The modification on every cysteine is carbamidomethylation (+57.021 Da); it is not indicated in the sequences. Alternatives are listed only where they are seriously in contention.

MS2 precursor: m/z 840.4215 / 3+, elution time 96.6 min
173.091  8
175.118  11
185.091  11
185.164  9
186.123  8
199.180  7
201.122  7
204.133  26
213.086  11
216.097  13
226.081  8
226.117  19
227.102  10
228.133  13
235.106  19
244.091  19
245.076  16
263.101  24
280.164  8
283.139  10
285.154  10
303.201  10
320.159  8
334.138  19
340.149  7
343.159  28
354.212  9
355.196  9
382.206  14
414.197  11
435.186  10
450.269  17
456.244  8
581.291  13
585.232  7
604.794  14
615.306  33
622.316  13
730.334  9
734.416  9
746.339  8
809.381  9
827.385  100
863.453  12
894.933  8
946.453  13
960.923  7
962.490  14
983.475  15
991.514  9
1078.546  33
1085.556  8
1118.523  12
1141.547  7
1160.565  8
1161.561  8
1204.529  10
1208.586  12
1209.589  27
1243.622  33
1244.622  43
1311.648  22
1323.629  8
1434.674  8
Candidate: GILGNFEPKEPEPQGVPDGPGEGAK
Reliability: 0.90
Other candidates: none
Formula: C111H171N29O38
Precursor error: +3.4 ppm
Share of listed intensity explained: 37%
Taxon: Sparus aurata
Marked peaks: y9 at 827.385, y7 at 615.306, b12 at 1311.648, int. GEG at 244.091, y11 at 983.475, y13²⁺ at 604.794, int. PQGV at 382.206, int. PKEPE at 581.291, y22²⁺ at 1118.523, y13 at 1208.586, y9²⁺ at 414.197, int. PQG at 283.139, int. LGN at 285.154, y9-H2O at 809.381, y8 at 730.334, int. EPK at 355.196, int. GEG-H2O at 226.081, y18²⁺ at 894.933, y15 at 1434.674, b10 at 1085.556, y2-NH3 at 201.122

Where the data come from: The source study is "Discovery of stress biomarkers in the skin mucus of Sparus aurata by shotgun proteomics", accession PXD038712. The sample comes from Sparus aurata. Proteins were subjected to digestion with trypsin. Acquired on Q Exactive.